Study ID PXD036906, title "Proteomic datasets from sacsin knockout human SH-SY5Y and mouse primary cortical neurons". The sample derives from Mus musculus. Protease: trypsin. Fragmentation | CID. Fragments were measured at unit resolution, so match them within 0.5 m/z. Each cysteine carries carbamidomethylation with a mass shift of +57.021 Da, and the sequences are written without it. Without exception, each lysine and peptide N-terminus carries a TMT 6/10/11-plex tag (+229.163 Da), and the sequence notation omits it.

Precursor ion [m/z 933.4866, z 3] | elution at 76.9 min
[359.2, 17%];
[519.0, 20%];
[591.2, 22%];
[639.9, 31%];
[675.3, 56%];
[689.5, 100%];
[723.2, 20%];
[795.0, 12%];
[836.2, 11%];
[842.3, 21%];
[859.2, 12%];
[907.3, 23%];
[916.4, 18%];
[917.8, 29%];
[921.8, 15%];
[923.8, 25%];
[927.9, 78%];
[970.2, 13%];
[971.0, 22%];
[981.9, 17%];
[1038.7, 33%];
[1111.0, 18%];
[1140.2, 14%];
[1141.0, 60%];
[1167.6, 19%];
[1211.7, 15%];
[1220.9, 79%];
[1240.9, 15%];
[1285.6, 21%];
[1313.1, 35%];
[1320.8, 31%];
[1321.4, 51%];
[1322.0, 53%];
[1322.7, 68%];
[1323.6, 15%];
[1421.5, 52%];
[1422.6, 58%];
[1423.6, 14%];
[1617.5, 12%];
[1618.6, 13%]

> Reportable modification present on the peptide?
No modification to report.

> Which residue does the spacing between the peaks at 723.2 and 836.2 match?
The observed gap, 113.0, agrees with the residue mass of leucine or isoleucine (L/I), 113.1.

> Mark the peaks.
359.2 = b1; 519.0 = b2; 591.2 = b8 2+; 639.9 = b9 2+; 689.5 = b10 2+; 723.2 = y7; 795.0 = b12 2+; 836.2 = y8; 842.3 = b5-NH3; 859.2 = b5; 916.4 = b15-H2O 2+; 921.8 = y18 2+; 970.2 = y19 2+; 981.9 = b16 2+; 1038.7 = b17 2+; 1111.0 = b19 2+; 1141.0 = y22 2+; 1211.7 = y23-H2O 2+; 1220.9 = y23 2+; 1240.9 = b21 2+; 1313.1 = b23 2+; 1421.5 = y14; 1422.6 = y14 iso1; 1617.5 = y16; 1618.6 = y16 iso1

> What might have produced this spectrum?
ECPSRPPQPVPNSSSLLGSLFGSR
Estimated probability: 99%
Alternatives: -

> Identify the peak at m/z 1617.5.
The ion observed at m/z 1617.5 is y16. It represents the last 16 residues (PVPNSSSLLGSLFGSR), charge 1+.

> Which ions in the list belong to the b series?
b1, b2, b5, b8, b9, b10, b12, b16, b17, b19, b21 and b23.